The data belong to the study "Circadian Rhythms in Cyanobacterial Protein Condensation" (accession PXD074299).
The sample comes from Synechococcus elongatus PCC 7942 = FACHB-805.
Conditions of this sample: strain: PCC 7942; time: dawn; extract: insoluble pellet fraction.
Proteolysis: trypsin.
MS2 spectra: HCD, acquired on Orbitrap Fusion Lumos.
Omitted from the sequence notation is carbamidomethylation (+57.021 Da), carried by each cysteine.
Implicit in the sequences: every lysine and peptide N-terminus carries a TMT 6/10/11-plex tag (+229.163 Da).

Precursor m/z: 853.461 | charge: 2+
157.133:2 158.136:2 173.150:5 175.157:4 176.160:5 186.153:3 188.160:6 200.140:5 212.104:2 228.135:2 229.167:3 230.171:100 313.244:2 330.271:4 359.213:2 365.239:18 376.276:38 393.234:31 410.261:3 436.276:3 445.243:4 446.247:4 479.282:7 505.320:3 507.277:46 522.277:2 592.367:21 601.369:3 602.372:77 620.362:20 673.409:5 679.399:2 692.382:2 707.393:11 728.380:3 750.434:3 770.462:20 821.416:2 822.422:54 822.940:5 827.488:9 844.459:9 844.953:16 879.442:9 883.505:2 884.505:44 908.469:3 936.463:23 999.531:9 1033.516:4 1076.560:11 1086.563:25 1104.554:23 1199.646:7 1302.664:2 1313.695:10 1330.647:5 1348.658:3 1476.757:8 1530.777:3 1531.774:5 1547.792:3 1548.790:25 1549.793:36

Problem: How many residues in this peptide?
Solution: Residue count: 12.

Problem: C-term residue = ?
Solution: K = lysine.

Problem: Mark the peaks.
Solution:
  376.276 y1 +K
  505.320 y2 +E
  602.372 y3 +P
  673.409 y4 +A
  770.462 y5 +P
  827.488 y6 +G
  884.505 y7 +G
  999.531 y8 +N[Deamidated]
  1086.563 y9 +S
  1199.646 y10 +I
  1313.695 y11 +N
  393.234 b1 +Y
  507.277 b2 +N
  620.362 b3 +I
  707.393 b4 +S
  822.422 b5 +N[Deamidated]
  879.442 b6 +G
  936.463 b7 +G
  1033.516 b8 +P
  1104.554 b9 +A
  1330.647 b11 +PE
  365.239 a1
  479.282 a2
  592.367 a3
  679.399 a4
  908.469 a7
  1076.560 a9
  1302.664 a11
  844.459 p-H2O 2+
  844.953 p-NH3 2+
  200.140 int(NI-CO)
  212.104 int(GGP)
  228.135 int(NI)
  230.171 tag ion

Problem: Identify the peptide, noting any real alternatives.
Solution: YNISN[Deamidated]GGPAPEK [confident, 99%]

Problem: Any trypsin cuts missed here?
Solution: Zero.

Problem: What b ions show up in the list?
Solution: b1, b2, b3, b4, b5, b6, b7, b8, b9 and b11.

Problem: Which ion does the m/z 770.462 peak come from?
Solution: m/z 770.462 = y5; the last 5 residues (PAPEK), charge 1+.